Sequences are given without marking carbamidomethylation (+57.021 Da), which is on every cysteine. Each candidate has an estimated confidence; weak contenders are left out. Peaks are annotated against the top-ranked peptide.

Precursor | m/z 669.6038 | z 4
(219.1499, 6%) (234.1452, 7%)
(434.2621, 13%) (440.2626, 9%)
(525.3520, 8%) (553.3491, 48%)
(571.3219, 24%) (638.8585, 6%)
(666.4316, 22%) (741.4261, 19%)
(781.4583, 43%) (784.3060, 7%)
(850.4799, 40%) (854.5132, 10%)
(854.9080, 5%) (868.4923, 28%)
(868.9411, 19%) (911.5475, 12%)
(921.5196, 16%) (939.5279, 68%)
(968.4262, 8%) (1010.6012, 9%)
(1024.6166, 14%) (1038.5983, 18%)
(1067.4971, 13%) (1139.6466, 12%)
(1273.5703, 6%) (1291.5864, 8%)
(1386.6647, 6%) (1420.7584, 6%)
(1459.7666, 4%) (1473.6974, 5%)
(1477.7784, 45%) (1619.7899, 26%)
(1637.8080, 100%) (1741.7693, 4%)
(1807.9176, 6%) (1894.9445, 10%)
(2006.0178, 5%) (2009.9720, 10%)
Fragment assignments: y16+ 1637.8080; b9+ 939.5279; b5+ 553.3491; y15+ 1477.7784; b7+ 781.4583; b8-H2O+ 850.4799; b8+ 868.4923; y16-H2O+ 1619.7899; y5+ 571.3219; b6+ 666.4316; y17++ 868.9411; y7+ 741.4261; b10+ 1038.5983; b9-H2O+ 921.5196; y10+ 1024.6166; y4+ 434.2621; y11+ 1139.6466; y8+ 854.5132; y19+ 1894.9445; y20+ 2009.9720; a10+ 1010.6012; b4+ 440.2626; a5+ 525.3520; y2+ 234.1452; y18+ 1807.9176; y14+ 1420.7584; y12++ 638.8585; b17++ 854.9080; b20+ 2006.0178; y15-H2O+ 1459.7666
Rank 1: RPVSLLDSAVCGGSHDGLLAVHSLSK
Conf.: confident
Formula: C114H191N35O37S | Theoretical neutral mass: 2674.3861 Da | Precursor error: +0.0 ppm | From protein: LL-diaminopimelate aminotransferase (dapL1, A0ABY3YSN7) | Residues: 194-219 | Species: Streptomyces rimosus | Observed mass: 2674.386 Da | Stretches of unproven order: R1-S4, G13-S14, S23-L24, S25-K26

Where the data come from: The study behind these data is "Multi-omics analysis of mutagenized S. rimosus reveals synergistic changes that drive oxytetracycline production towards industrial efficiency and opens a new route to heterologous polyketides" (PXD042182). Organism: Streptomyces rimosus subsp. rimosus. Proteolysis: trypsin. What were the spectra measured on? Q Exactive HF. The software merged each recognised isotope cluster into one peak at charge 1.